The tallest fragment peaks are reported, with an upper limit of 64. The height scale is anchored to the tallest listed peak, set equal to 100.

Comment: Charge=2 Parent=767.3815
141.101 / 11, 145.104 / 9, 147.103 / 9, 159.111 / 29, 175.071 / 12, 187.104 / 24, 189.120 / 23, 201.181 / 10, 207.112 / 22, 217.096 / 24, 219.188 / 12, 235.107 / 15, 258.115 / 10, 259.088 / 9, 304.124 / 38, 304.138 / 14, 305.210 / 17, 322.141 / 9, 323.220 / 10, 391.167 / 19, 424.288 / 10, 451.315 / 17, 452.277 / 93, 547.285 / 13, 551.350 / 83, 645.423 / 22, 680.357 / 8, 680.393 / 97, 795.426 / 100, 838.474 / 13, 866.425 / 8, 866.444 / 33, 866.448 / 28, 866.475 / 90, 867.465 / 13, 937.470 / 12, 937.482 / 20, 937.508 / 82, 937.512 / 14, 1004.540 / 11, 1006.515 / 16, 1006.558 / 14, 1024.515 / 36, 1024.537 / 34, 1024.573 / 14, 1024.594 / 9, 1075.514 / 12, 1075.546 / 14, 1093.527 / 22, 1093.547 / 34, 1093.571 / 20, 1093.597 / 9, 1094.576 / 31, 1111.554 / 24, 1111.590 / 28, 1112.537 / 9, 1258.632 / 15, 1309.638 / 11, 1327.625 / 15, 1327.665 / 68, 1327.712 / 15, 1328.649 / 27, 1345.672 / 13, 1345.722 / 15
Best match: [iTRAQ8plex]-FVEN[Deamidated]AASSFSVA
Reliability: almost certain
Modifications: an iTRAQ 8-plex tag on the N-terminus and deamidation on N4 | Precursor mass error: -11.8 ppm | Matched intensity: 49% | Cleavages seen: 10 of 11 | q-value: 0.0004 | Neutral mass: 1532.748 Da | Stretches of unproven order: V11-A12
Fragment assignments:
141.101 / 11 "unassigned", 145.104 / 9 "unassigned", 147.103 / 9 "unassigned", 159.111 / 29 "unassigned", 175.071 / 12 "internal-SS", 187.104 / 24 "unassigned", 189.120 / 23 "y2", 201.181 / 10 "unassigned", 207.112 / 22 "internal-SF-CO", 217.096 / 24 "internal-SF-H2O", 219.188 / 12 "unassigned", 235.107 / 15 "internal-SF", 258.115 / 10 "unassigned", 259.088 / 9 "unassigned", 304.124 / 38 "unassigned", 304.138 / 14 "unassigned", 305.210 / 17 "tag ion", 322.141 / 9 "internal-SSF", 323.220 / 10 "unassigned", 391.167 / 19 "unassigned", 424.288 / 10 "a1", 451.315 / 17 "unassigned", 452.277 / 93 "b1", 547.285 / 13 "unassigned", 551.350 / 83 "b2", 645.423 / 22 "unassigned", 680.357 / 8 "unassigned", 680.393 / 97 "b3", 795.426 / 100 "b4", 838.474 / 13 "unassigned", 866.425 / 8 "unassigned", 866.444 / 33 "unassigned", 866.448 / 28 "b5", 866.475 / 90 "unassigned", 867.465 / 13 "unassigned", 937.470 / 12 "unassigned", 937.482 / 20 "b6", 937.508 / 82 "unassigned", 937.512 / 14 "unassigned", 1004.540 / 11 "unassigned", 1006.515 / 16 "b7-H2O", 1006.558 / 14 "unassigned", 1024.515 / 36 "b7", 1024.537 / 34 "unassigned", 1024.573 / 14 "unassigned", 1024.594 / 9 "unassigned", 1075.514 / 12 "unassigned", 1075.546 / 14 "unassigned", 1093.527 / 22 "unassigned", 1093.547 / 34 "b8-H2O", 1093.571 / 20 "unassigned", 1093.597 / 9 "unassigned", 1094.576 / 31 "unassigned", 1111.554 / 24 "b8", 1111.590 / 28 "unassigned", 1112.537 / 9 "unassigned", 1258.632 / 15 "b9", 1309.638 / 11 "unassigned", 1327.625 / 15 "unassigned", 1327.665 / 68 "b10-H2O", 1327.712 / 15 "unassigned", 1328.649 / 27 "b10-NH3", 1345.672 / 13 "b10", 1345.722 / 15 "unassigned"

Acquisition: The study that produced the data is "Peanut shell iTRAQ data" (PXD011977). This sample is of Arachis hypogaea origin. Conditions of this sample: run type: fraction series; material: shell; extract: high-pH reversed-phase peptide fraction; itraq channels: mixed treatment conditions. Enzymatic digestion was performed using trypsin. The measurements were made on TripleTOF 5600.